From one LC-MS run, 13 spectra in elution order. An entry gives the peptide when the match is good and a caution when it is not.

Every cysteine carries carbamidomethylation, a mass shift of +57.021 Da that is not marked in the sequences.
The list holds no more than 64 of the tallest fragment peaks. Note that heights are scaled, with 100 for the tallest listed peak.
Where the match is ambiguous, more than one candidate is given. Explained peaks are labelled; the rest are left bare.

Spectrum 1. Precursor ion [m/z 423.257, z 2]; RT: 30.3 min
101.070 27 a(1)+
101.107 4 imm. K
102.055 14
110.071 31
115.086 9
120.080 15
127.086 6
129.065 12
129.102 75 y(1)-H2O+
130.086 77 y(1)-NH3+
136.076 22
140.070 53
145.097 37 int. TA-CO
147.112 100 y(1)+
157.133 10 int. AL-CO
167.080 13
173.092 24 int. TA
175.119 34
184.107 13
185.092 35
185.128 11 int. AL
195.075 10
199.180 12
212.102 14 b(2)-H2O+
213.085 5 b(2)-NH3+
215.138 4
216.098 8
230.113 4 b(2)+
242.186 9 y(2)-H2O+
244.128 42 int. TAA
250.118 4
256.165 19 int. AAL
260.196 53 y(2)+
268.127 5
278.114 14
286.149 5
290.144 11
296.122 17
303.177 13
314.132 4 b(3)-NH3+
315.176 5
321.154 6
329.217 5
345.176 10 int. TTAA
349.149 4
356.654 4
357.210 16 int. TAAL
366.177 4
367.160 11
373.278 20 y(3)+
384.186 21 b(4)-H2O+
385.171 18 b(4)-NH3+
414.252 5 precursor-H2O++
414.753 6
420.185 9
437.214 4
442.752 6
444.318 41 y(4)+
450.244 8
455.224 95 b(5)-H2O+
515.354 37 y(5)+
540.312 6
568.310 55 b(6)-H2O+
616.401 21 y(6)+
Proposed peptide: QTTAALIK
Probability: 99%
PTMs: none
Calculated monoisotopic mass: 844.5018 Da
Backbone bonds with an ion: 6 of 7
Residues the ladder does not order: Q1-T2

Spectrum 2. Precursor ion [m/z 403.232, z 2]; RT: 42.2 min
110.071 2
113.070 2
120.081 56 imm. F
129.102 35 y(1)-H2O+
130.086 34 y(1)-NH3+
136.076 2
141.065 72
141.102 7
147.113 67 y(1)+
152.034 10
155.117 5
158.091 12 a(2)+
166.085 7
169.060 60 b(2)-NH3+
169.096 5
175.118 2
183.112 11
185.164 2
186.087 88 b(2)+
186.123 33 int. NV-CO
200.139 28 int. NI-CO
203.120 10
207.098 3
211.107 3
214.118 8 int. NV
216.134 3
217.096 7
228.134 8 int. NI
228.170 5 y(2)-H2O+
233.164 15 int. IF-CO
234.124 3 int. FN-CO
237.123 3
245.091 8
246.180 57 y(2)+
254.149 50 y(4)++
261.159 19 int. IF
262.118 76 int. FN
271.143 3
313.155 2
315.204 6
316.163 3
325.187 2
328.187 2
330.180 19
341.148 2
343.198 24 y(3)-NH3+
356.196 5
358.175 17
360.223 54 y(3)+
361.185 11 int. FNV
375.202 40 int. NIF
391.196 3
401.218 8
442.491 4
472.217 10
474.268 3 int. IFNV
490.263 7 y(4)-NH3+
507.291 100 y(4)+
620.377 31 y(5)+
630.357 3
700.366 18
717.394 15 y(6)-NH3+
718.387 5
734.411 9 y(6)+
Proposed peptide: ANIFNVK
Probability: 99%
PTMs: none
Calculated monoisotopic mass: 804.4494 Da
Backbone bonds with an ion: 6 of 6
Residues the ladder does not order: none

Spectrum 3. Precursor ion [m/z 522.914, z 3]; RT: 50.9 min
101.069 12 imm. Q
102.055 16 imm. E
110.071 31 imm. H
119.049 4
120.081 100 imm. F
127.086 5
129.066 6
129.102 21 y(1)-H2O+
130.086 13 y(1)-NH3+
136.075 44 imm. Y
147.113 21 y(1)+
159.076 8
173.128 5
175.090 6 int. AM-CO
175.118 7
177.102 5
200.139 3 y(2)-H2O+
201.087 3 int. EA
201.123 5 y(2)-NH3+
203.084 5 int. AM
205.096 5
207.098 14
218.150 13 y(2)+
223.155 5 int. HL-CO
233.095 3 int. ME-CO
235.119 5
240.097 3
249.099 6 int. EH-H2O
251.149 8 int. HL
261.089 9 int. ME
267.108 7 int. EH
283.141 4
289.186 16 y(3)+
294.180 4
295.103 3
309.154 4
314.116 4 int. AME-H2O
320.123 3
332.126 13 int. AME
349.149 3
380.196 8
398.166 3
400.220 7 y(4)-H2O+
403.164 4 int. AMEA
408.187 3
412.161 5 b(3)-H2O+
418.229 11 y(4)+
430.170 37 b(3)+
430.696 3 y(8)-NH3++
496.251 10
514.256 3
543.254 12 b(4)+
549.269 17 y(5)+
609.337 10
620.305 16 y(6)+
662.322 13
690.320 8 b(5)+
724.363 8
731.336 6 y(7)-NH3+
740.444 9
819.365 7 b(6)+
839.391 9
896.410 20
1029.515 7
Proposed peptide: YEHLFEQAMEAAK
Probability: 99%
PTMs: none
Calculated monoisotopic mass: 1565.7184 Da
Backbone bonds with an ion: 10 of 12
Residues the ladder does not order: Y1-H3
Looks chimeric with: FGDDLSSFR (2+), giving 175.12 = y(1)+, 205.10 = b(2)+, 320.12 = b(3)+, 496.25 = y(4)+, 609.34 = y(5)+, 724.36 = y(6)+, 839.39 = y(7)+, 896.41 = y(8)+

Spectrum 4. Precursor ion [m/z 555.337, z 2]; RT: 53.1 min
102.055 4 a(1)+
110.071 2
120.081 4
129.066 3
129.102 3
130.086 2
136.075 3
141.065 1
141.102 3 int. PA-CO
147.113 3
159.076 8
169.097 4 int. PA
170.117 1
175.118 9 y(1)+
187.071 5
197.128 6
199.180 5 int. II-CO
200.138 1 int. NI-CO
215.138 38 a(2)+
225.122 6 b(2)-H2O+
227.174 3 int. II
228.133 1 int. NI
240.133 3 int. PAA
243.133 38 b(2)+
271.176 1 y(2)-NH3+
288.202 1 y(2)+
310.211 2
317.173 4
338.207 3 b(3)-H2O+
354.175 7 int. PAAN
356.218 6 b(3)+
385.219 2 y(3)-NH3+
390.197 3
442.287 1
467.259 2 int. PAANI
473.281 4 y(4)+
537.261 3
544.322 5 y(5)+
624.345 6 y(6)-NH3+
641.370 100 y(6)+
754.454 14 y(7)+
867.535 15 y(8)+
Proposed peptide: EIIIPAANIR
Probability: 99%
PTMs: none
Calculated monoisotopic mass: 1108.6604 Da
Backbone bonds with an ion: 7 of 9
Residues the ladder does not order: E1-I2, A7-N8

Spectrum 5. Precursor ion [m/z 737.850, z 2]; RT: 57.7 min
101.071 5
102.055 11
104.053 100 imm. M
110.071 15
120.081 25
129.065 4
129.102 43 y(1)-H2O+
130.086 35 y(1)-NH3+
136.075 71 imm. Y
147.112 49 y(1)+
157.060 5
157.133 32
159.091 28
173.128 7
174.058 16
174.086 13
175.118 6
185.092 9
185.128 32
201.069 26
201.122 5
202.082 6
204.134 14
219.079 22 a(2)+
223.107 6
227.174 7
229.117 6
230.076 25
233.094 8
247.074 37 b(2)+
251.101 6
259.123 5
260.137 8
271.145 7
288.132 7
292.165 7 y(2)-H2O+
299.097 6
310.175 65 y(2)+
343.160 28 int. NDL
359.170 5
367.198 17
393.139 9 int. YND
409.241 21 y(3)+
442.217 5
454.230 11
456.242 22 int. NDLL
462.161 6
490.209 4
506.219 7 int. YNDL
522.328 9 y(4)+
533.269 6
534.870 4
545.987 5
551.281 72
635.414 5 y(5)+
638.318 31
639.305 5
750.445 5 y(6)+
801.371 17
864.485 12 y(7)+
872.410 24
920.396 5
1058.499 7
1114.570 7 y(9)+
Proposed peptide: MDNSYNDLLVYK
Probability: 99%
PTMs: none
Calculated monoisotopic mass: 1473.6810 Da
Backbone bonds with an ion: 9 of 11
Residues the ladder does not order: M1-D2, S4-Y5
Looks chimeric with: IAMTWAYSPSYGK (2+), giving 185.13 = b(2)+, 204.13 = y(2)+, 367.20 = y(3)+, 454.23 = y(4)+, 551.28 = y(5)+, 801.37 = y(7)+, 872.41 = y(8)+

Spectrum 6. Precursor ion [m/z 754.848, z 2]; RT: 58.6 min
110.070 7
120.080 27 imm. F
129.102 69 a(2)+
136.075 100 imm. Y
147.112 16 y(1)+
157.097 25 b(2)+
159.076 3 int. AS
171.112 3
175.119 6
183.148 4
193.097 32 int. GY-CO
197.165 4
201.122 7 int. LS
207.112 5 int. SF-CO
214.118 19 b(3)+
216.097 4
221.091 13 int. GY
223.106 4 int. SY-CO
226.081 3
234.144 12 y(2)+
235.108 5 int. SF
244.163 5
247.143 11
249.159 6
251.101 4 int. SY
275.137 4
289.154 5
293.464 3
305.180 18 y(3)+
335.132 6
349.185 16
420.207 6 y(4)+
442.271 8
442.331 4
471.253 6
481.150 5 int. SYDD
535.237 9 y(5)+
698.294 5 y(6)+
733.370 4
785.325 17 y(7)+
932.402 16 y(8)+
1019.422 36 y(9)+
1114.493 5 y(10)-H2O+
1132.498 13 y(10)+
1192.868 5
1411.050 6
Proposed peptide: GVGYLSFSYDDASK
Probability: 99%
PTMs: none
Calculated monoisotopic mass: 1507.6831 Da
Backbone bonds with an ion: 12 of 13
Residues the ladder does not order: G1-V2

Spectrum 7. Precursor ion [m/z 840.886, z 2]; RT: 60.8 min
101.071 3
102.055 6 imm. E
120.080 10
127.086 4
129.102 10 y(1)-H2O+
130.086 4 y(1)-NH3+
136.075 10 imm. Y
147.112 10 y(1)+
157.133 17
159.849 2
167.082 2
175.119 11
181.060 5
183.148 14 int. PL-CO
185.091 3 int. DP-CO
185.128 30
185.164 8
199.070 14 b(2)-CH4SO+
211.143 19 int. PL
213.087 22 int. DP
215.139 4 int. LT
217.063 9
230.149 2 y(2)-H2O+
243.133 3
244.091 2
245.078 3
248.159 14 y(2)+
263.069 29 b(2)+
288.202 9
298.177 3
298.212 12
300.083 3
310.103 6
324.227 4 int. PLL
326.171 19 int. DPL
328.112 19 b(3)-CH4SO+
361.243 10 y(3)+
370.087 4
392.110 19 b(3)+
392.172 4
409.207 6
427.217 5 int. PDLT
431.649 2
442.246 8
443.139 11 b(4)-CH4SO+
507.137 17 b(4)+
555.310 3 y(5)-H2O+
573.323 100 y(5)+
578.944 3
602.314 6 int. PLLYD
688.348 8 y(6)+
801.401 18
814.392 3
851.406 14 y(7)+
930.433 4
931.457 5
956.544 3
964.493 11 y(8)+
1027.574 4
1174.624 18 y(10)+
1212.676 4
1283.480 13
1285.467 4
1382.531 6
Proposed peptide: M[+15.9949]DEDPLLYDPDLTK
Probability: 99%
PTMs: oxidation on M1
Calculated monoisotopic mass: 1679.7600 Da
Backbone bonds with an ion: 10 of 13
Residues the ladder does not order: M1-D2, P5-L6, P10-D11

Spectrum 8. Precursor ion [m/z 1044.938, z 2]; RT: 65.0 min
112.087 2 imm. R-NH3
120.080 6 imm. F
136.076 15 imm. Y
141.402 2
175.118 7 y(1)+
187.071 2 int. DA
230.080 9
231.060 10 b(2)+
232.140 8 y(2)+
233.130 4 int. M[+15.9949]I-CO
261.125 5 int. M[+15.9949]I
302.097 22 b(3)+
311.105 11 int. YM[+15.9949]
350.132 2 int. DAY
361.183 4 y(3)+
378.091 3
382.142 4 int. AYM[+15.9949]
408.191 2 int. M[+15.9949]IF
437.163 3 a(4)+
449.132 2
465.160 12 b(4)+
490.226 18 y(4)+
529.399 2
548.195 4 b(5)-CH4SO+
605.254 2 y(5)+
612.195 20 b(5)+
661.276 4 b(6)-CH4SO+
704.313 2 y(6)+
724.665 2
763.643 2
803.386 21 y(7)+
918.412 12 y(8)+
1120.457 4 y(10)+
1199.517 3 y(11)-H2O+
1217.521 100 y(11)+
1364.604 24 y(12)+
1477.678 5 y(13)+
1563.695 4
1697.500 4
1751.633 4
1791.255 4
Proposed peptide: DDAYM[+15.9949]IFPSDDVVDEEGR
Probability: 99%
PTMs: oxidation on M5
Calculated monoisotopic mass: 2087.8630 Da
Backbone bonds with an ion: 15 of 17
Residues the ladder does not order: S9-D10

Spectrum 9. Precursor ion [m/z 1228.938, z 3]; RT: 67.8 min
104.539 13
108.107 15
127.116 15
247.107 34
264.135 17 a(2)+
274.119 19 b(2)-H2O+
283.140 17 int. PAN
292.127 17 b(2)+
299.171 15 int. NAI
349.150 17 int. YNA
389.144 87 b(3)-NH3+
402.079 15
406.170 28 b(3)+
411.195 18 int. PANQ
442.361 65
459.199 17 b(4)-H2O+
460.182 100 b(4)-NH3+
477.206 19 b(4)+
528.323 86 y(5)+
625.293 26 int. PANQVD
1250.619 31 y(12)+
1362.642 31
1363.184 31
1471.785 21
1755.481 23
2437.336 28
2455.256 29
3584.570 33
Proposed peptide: QYNAIEATAPANQVDVLLFNDFHGNVAEDARPGK
Probability: 60%

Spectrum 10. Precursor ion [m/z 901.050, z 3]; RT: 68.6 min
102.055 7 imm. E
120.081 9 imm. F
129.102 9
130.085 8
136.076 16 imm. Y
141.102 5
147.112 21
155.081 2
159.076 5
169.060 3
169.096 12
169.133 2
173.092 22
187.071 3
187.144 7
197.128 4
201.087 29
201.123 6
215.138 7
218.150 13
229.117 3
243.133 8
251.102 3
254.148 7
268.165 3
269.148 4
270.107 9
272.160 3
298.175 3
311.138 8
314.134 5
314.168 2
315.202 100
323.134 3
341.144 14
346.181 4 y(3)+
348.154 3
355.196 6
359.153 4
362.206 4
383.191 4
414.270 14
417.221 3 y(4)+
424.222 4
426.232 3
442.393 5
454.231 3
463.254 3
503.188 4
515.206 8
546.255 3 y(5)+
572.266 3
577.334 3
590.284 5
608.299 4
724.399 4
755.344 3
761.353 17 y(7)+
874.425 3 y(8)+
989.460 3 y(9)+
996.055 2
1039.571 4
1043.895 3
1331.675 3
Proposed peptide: GYNYDM[+15.9949]FEGIDYDIDISQEAGNR
Probability: 90%
PTMs: oxidation on M6
Calculated monoisotopic mass: 2700.1286 Da
Backbone bonds with an ion: 6 of 22
Residues the ladder does not order: G1-I14, S17-Q18, G21-R23
Looks chimeric with: AEGTLEYTTLFYVPAK (2+), giving 147.11 = y(1)+, 201.09 = b(2)+, 218.15 = y(2)+, 315.20 = y(3)+, 359.15 = b(4)+, 414.27 = y(4)+, 577.33 = y(5)+, 724.40 = y(6)+, 1039.57 = y(9)+, 1331.68 = y(11)+

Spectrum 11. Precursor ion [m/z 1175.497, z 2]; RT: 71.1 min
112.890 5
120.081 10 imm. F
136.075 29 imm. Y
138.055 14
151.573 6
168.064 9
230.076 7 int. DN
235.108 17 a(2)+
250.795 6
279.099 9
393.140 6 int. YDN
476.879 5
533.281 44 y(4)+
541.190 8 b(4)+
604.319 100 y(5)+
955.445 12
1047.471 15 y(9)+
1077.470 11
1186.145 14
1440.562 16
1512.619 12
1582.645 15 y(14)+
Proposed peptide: DFYDNLAADYDAEQDAPNFR
Probability: 90%
PTMs: none
Calculated monoisotopic mass: 2348.9822 Da
Backbone bonds with an ion: 5 of 19
Residues the ladder does not order: D1-D4, N5-L6, A7-D11, A12-D15, P17-R20

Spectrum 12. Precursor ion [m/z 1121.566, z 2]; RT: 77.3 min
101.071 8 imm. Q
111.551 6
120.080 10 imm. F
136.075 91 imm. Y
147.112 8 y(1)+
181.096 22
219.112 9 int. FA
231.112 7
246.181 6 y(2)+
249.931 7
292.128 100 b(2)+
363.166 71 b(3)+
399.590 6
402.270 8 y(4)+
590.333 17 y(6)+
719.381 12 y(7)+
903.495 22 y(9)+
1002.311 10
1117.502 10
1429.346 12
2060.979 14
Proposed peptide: YQALTFAEGNMIALEGMGVVK
Probability: 90%
PTMs: none
Calculated monoisotopic mass: 2241.1174 Da
Backbone bonds with an ion: 8 of 20
Residues the ladder does not order: Y1-Q2, L4-I12, A13-L14, G16-M17, G18-V19

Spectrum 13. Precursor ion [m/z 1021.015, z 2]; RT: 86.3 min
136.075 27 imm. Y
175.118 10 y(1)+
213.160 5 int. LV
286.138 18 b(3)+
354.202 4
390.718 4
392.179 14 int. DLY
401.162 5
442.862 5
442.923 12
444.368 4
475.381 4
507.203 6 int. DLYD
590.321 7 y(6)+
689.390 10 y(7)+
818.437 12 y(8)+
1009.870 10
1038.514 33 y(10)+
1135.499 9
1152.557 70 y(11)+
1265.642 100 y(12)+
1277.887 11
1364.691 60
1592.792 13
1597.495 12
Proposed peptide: GDLYDLVLNGYEVASGSIR
Probability: 99%
PTMs: none
Calculated monoisotopic mass: 2040.0164 Da
Backbone bonds with an ion: 8 of 18
Residues the ladder does not order: G1-L3, Y4-V7, G10-Y11, A14-I18

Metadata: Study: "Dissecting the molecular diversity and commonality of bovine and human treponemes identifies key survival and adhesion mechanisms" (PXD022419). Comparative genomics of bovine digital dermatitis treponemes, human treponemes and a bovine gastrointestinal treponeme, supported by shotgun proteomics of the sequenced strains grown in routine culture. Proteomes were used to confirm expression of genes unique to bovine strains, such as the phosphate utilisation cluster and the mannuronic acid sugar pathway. Conditions of this sample: material: cell pellet. For digestion, trypsin was used. Instrument for these spectra: Q Exactive.